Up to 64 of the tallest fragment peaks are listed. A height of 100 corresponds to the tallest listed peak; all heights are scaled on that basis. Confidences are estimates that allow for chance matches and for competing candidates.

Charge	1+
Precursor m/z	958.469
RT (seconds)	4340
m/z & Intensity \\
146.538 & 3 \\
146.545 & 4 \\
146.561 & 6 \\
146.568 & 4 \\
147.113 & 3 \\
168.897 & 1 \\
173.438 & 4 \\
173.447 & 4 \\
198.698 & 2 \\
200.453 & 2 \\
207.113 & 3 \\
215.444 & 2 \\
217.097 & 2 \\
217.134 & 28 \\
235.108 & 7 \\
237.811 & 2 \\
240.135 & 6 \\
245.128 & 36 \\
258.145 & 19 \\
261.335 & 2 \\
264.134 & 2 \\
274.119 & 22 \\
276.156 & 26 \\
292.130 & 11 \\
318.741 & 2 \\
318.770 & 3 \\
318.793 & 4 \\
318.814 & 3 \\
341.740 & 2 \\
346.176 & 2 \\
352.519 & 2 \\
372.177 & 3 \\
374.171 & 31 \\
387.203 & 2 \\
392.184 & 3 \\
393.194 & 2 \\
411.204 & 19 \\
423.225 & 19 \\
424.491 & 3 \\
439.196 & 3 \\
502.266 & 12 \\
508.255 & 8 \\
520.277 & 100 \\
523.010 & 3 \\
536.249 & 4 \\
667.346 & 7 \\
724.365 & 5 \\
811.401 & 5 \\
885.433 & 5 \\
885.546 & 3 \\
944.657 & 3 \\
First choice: FSGFPFEK
Confidence in the match: 0.99
Modified residues: none
Formula: C48H63N9O12
Share of listed intensity explained: 76%
Order not fixed by the main ion series: none
Fragment matches:
ion	m/z
y1 +K	147.11
y2 +E	276.16
y3 +F	423.23
y4 +P	520.28
y5 +F	667.35
y6 +G	724.37
y7 +S	811.40
b2 +FS	235.11
b3 +G	292.13
b4 +F	439.20
b5 +P	536.25
y2-H2O	258.15
y4-H2O	502.27
a2	207.11
a3	264.13
a4	411.20
a5	508.26
internal-FP-CO	217.13
internal-FP	245.13
internal-PFE	374.17

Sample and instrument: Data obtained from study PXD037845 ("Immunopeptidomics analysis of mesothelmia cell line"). The material is from Homo sapiens. There was no protease digestion in this experiment. Recorded on Orbitrap Fusion.